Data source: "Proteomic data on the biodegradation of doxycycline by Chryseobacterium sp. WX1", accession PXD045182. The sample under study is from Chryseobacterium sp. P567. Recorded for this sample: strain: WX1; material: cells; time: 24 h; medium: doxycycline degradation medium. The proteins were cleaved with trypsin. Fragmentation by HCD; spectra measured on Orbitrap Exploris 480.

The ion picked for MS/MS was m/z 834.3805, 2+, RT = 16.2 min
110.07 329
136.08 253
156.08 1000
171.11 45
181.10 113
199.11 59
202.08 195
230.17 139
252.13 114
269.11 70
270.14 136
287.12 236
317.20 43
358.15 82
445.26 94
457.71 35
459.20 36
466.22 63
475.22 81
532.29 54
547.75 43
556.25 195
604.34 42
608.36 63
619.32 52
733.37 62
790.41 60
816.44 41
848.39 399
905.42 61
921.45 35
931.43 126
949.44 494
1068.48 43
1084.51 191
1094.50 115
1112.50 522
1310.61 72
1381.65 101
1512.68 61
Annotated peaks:
imm H 110.07
imm Y 136.08
y1 156.08
internal-PT-CO 171.11
internal-PT-H2O 181.10
internal-PT 199.11
cleaved tag 230.17
internal-PTA-H2O 252.13
y2-H2O 269.11
internal-PTA 270.14
y2 287.12
b1 317.20
y3 358.15
b2 445.26
y4 459.20
b3 532.29
y5 556.25
b4 619.32
b5 733.37
b6 848.39
a7 921.45
b7-H2O 931.43
b7 949.44
a8 1084.51
b8-H2O 1094.50
b8 1112.50
b10 1310.61
b11 1381.65
b12 1512.68
Sequences that fit:
#1 [TMT6plex]-SQSSNDTYPTAMH (confident)
Calculated monoisotopic mass: 1666.7460 Da; Share of listed intensity explained: 88%; Cleavages seen: 12 of 12; Precursor neutral mass: 1666.746 Da; Specificity: one end was not made by the enzyme; Residues the ladder does not order: none